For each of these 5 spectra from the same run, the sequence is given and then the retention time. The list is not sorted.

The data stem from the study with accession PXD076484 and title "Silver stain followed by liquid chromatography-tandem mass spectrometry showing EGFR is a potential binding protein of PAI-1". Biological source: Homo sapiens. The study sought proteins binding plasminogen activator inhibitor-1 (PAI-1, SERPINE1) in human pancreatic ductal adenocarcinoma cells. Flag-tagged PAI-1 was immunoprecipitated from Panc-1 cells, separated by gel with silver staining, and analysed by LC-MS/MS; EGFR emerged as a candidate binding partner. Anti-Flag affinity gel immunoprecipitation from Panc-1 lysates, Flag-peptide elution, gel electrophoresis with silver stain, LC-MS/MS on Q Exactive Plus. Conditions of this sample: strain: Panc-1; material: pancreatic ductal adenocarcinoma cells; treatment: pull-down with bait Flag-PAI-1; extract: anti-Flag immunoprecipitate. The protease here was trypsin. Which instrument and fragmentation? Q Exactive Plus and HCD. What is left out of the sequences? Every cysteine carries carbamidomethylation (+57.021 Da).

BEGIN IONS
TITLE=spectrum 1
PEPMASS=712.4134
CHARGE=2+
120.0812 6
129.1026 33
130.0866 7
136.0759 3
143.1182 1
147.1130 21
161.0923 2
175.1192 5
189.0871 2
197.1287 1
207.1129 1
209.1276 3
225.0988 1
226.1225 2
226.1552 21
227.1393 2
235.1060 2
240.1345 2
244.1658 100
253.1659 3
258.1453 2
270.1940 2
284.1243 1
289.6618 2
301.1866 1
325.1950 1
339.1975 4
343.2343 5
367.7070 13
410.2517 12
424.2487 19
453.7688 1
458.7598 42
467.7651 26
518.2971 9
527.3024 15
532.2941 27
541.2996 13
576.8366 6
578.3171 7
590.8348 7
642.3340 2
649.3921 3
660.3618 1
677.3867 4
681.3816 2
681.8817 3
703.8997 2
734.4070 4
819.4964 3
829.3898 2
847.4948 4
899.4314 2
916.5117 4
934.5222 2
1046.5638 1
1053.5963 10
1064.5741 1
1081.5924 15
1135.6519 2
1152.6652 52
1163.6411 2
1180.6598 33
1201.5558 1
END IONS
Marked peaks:
147.1130 → y1
244.1658 → y2
343.2343 → y3
270.1940 → b2
578.3171 → b5
677.3867 → b6
339.1975 → b6^2+
734.4070 → b7
367.7070 → b7^2+
847.4948 → b8
424.2487 → b8^2+
934.5222 → b9
467.7651 → b9^2+
1081.5924 → b10
541.2996 → b10^2+
1180.6598 → b11
590.8348 → b11^2+
129.1026 → y1-H2O
130.0866 → y1-NH3
226.1552 → y2-H2O
227.1393 → y2-NH3
253.1659 → b2-NH3
660.3618 → b6-NH3
916.5117 → b9-H2O
458.7598 → b9-H2O^2+
1064.5741 → b10-NH3
532.2941 → b10-H2O^2+
1163.6411 → b11-NH3
649.3921 → a6
819.4964 → a8
1053.5963 → a10
1152.6652 → a11
703.8997 → prec-NH3^2+
197.1287 → internal VP
207.1129 → internal SF-CO
235.1060 → internal SF
240.1345 → internal GIS-H2O
258.1453 → internal GIS
120.0812 → imm. F
Peptide candidates: {"LRNGHVGISFVPK": "99%"}
Retention time: 12.9 min

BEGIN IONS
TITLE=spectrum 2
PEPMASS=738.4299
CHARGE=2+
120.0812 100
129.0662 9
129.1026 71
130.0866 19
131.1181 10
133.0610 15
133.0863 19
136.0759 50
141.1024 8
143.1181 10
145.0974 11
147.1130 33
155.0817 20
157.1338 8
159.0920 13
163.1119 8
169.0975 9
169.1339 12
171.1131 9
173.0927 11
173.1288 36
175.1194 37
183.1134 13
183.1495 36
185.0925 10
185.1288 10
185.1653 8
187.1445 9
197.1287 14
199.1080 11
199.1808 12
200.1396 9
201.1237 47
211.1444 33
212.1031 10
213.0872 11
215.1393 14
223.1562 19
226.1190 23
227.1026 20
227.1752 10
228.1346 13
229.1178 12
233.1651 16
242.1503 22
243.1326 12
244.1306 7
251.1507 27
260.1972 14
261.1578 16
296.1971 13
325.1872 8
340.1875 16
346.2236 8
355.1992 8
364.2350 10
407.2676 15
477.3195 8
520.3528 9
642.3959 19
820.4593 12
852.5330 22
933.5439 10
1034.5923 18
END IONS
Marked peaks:
147.1130 → y1
260.1972 → y2
407.2676 → y3
520.3528 → y4
820.4593 → y7
933.5439 → y8
1034.5923 → y9
201.1237 → b2
129.1026 → y1-H2O
130.0866 → y1-NH3
183.1134 → b2-H2O
296.1971 → b3-H2O
173.1288 → a2
120.0812 → imm. F
Peptide candidates: {"LSLQTLNADIFLK": "99%"}
Likely interfering peptide: HLILPEKYPPPTELLDLQPLPVSALR [z=4] - y1 175.1194, b2 251.1507, b3 364.2350, b4 477.3195, y6 642.3959, y8 852.5330
Retention time: 32.5 min

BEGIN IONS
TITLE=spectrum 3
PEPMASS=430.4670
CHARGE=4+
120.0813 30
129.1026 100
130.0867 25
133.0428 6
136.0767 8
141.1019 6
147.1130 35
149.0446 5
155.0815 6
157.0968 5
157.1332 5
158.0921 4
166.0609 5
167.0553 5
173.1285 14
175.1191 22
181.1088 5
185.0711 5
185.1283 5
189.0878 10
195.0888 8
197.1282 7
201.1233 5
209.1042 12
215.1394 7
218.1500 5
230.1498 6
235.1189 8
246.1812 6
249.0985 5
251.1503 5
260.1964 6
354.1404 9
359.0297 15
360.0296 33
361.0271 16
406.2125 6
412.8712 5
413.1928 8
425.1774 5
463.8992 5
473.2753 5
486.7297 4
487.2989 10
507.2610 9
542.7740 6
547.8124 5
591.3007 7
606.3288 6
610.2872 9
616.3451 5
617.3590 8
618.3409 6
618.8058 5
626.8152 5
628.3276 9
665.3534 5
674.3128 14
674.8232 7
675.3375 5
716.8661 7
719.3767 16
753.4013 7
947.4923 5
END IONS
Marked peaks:
147.1130 → y1
246.1812 → y2
406.2125 → y3
507.2610 → y4
606.3288 → y5
753.4013 → y6
542.7740 → y9^2+
591.3007 → y10^2+
626.8152 → y11^2+
463.8992 → y12^3+
201.1233 → b2
129.1026 → y1-H2O
130.0867 → y1-NH3
173.1285 → a2
354.1404 → internal SEH
425.1774 → internal SEHA
675.3375 → internal PHGHFV
120.0813 → imm. F
133.0428 → imm. C(cam)
Peptide candidates: {"ISEHAPHGHFVTCVK": "99%"}
Retention time: 10.7 min

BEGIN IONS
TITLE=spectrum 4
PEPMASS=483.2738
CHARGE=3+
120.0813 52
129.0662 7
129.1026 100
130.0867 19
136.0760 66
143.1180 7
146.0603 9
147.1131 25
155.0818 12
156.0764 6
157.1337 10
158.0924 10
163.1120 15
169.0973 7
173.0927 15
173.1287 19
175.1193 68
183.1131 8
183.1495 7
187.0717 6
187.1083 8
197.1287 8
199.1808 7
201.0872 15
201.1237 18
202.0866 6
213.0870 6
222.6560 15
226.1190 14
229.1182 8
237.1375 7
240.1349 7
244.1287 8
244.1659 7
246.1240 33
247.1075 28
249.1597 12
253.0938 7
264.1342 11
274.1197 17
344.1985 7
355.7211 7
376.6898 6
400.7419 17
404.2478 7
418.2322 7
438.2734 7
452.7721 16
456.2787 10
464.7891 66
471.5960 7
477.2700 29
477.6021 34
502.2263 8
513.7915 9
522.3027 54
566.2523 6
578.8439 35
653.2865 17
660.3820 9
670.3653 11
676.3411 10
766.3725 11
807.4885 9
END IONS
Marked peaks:
175.1193 → y1
222.6560 → y3^2+
344.1985 → y5^2+
400.7419 → y6^2+
464.7891 → y7^2+
522.3027 → y8^2+
578.8439 → y9^2+
660.3820 → y10^2+
158.0924 → y1-NH3
670.3653 → y5-NH3
456.2787 → y7-NH3^2+
513.7915 → y8-NH3^2+
274.1197 → b2-H2O
502.2263 → b4-H2O
264.1342 → a2
477.2700 → prec-H2O^3+
477.6021 → prec-NH3^3+
201.1237 → internal ID-CO
229.1182 → internal ID
244.1287 → internal DK
136.0760 → imm. Y
Peptide candidates: {"QYIDKLNELRR": "99%"}
Retention time: 14.2 min

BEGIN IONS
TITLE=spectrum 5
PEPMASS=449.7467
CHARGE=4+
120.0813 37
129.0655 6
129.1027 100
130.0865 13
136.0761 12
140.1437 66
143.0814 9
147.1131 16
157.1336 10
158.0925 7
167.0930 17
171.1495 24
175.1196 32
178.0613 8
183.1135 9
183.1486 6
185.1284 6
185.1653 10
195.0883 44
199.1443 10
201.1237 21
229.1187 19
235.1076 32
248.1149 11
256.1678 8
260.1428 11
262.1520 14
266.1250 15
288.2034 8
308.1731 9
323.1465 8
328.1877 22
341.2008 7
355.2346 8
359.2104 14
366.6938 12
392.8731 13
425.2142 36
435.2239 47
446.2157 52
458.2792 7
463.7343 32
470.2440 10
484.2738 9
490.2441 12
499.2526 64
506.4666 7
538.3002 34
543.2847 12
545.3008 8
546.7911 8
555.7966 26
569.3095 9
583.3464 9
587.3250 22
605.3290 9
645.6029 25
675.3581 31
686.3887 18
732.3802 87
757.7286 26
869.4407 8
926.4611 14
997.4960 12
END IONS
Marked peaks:
175.1196 → y1
262.1520 → y2
425.2142 → y3
538.3002 → y4
675.3581 → y5
732.3802 → y6
366.6938 → y6^2+
869.4407 → y7
435.2239 → y7^2+
926.4611 → y8
463.7343 → y8^2+
997.4960 → y9
499.2526 → y9^2+
555.7966 → y10^2+
605.3290 → y11^2+
260.1428 → b2
359.2104 → b3
458.2792 → b4
587.3250 → b5
686.3887 → b6
158.0925 → y1-NH3
490.2441 → y9-H2O^2+
546.7911 → y10-H2O^2+
341.2008 → b3-H2O
569.3095 → b5-H2O
129.0655 → internal AG
157.1336 → internal LA-CO
167.0930 → internal GH-CO
171.1495 → internal VV-CO
185.1284 → internal LA
195.0883 → internal GH
199.1443 → internal VV
201.1237 → internal VE-CO
229.1187 → internal VE
266.1250 → internal AGH
308.1731 → internal GHL
323.1465 → internal AGHG
328.1877 → internal VVE
136.0761 → imm. Y
Peptide candidates: {"MKVVEVLAGHGHLYSR": "99%"}
Retention time: 15.4 min